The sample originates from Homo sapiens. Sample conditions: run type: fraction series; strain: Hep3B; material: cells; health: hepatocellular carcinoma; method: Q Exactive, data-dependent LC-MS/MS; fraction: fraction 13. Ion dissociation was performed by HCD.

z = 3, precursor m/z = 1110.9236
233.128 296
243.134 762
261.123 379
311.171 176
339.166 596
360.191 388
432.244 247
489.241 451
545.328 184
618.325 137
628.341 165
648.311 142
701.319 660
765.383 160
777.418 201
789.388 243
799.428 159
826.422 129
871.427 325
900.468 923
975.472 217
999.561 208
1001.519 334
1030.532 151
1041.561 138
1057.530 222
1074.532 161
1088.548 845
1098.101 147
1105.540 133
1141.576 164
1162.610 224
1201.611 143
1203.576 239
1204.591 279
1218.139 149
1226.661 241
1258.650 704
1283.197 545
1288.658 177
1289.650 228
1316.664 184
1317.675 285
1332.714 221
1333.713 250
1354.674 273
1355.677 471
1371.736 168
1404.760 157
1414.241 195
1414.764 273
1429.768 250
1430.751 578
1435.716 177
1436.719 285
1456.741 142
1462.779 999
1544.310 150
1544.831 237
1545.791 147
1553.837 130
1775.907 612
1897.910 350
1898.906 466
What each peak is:
m/z 432.244: y4
m/z 545.328: y5
m/z 900.468: y8
m/z 1001.519: y9
m/z 1088.548: y10
m/z 1201.611: y11
m/z 1258.650: y12
m/z 1371.736: y13
m/z 1041.561: y19²⁺
m/z 1098.101: y20²⁺
m/z 1162.610: y21²⁺
m/z 1226.661: y22²⁺
m/z 1283.197: y23²⁺
m/z 1332.714: y24²⁺
m/z 1414.241: y25²⁺
m/z 1462.779: y26²⁺
m/z 1544.310: y27²⁺
m/z 243.134: b2
m/z 765.383: b6
m/z 1404.760: b11
m/z 1218.139: y22-NH3²⁺
m/z 648.311: b5-H2O
m/z 233.128: internal YP-CO
m/z 261.123: internal YP
m/z 360.191: internal PYV
Peptide call: EIYPYVIQELRPTLNELGISTPEELGLDK picked at isotope +1
Confidence: 90%
Molecular formula: C151H241N35O49
Intensity explained: 46%
Cleavages seen: 18 of 28
Source protein: Cytochrome c oxidase subunit 5A, mitochondrial (COX5A, P20674)
Residues: 121-149
Organism: Homo sapiens
Observed mass: 3329.749 Da (M+1 peak)